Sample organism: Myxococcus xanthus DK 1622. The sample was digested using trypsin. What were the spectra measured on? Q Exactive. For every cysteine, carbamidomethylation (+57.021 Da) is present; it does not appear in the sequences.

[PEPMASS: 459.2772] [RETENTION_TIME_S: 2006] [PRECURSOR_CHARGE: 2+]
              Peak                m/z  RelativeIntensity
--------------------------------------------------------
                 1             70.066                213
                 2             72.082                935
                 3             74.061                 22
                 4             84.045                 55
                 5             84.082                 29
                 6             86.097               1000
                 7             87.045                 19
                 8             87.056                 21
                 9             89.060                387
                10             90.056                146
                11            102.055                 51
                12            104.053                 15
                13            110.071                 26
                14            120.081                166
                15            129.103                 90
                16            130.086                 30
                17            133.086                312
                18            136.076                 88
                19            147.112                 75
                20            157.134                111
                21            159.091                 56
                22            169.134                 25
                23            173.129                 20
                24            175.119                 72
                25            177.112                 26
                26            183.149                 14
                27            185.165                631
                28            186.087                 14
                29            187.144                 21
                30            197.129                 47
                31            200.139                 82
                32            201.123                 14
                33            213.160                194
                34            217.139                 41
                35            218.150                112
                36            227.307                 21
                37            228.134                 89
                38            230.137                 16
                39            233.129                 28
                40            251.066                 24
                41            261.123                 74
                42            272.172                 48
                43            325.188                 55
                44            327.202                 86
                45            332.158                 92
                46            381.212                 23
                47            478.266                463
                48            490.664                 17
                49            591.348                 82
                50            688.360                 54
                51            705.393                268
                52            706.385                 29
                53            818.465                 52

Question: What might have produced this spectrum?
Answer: VLNLPYAK (prob. 0.99)

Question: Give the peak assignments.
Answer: 147.112 -> y1, 218.150 -> y2, 381.212 -> y3, 478.266 -> y4, 591.348 -> y5, 705.393 -> y6, 213.160 -> b2, 327.202 -> b3, 129.103 -> y1-H2O, 130.086 -> y1-NH3, 200.139 -> y2-H2O, 201.123 -> y2-NH3, 688.360 -> y6-NH3, 185.165 -> a2, 228.134 -> int LN, 233.129 -> int PY-CO, 261.123 -> int PY, 325.188 -> int NLP, 332.158 -> int PYA, 70.066 -> immonium P, 72.082 -> immonium V, 84.082 -> immonium K-NH3, 86.097 -> immonium L/I, 87.056 -> immonium N, 136.076 -> immonium Y

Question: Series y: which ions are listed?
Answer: y1, y2, y3, y4, y5 and y6.